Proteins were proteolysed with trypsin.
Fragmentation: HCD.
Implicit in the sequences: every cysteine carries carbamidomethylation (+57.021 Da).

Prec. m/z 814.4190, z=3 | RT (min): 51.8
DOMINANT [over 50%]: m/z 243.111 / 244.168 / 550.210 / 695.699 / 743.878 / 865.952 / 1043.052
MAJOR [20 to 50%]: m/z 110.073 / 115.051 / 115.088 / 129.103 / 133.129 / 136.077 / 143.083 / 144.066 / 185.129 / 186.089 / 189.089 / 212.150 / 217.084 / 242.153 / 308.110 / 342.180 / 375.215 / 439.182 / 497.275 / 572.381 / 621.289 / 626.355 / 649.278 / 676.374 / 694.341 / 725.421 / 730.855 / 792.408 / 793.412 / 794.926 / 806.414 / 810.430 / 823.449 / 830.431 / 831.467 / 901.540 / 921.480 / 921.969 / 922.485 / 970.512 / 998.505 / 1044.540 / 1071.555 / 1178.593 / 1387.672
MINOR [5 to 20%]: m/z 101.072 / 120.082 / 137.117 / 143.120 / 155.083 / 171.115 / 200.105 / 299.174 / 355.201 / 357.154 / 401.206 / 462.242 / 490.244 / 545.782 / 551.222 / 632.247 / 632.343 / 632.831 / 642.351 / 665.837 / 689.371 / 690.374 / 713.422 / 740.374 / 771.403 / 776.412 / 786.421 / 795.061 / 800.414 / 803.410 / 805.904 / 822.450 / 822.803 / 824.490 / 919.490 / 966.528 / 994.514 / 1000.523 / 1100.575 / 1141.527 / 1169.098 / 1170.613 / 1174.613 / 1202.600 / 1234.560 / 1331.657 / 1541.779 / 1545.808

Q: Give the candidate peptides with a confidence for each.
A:
#1 [Carbamyl]-AAGNPGSLAAPIDHKPCSAPLEPK	99%

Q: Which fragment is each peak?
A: {"Imm-H": 110.073, "b1": 115.051, "y1-18": 129.103, "b2": 186.089, "b3": 243.111, "y2": 244.168, "y3-18": 355.201, "b4": 357.154, "internal PGSLAA": 497.275, "y11(2+)": 632.343, "y14(2+)": 794.926, "y15(2+)": 830.431, "y16(2+)": 865.952, "y17(2+)": 922.485, "y19(2+)": 994.514, "y9": 998.505, "y20(2+)": 1043.052, "b13": 1178.593}

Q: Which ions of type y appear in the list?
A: y2, y9, y11, y14, y15, y16, y17, y19 and y20.

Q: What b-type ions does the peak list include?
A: b1, b2, b3, b4 and b13.

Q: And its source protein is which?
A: Mediator of DNA damage checkpoint protein 1 (MDC1, Q14676), residues 1726 to 1749.

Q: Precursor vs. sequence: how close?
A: The calculated value is m/z 814.4129, and the resulting error is +7.5 ppm.